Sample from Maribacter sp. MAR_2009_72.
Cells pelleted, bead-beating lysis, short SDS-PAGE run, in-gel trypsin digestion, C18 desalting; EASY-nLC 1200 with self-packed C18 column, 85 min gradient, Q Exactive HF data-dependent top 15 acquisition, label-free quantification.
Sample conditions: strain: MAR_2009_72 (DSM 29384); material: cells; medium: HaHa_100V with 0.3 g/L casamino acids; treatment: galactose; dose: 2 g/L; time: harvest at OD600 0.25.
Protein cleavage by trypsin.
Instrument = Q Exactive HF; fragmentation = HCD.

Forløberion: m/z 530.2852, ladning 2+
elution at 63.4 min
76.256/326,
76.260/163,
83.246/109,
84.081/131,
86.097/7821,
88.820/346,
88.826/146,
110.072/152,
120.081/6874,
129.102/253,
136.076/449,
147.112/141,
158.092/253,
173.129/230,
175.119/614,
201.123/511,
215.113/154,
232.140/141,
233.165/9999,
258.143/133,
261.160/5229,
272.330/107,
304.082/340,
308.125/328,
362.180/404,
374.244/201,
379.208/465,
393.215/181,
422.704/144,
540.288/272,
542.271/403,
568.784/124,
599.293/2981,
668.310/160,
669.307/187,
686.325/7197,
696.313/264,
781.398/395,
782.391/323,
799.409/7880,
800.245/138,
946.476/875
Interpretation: LFLSGYFGR 0.70 / IFLSGYFGR 0.25
These differ only by I and L, which have the same mass.
Observed mass: 1058.556 Da
Peaks accounted for (first sequence): 175.119 is y1, 232.140 is y2, 379.208 is y3, 542.271 is y4, 599.293 is y5, 686.325 is y6, 799.409 is y7, 946.476 is y8, 261.160 is b2, 374.244 is b3, 158.092 is y1-NH3, 215.113 is y2-NH3, 362.180 is y3-NH3, 668.310 is y6-H2O, 781.398 is y7-H2O, 233.165 is a2, 173.129 is internal LS-CO, 201.123 is internal LS, 258.143 is internal LSG, 308.125 is internal SGY, 86.097 is L/I immonium, 120.081 is F immonium, 136.076 is Y immonium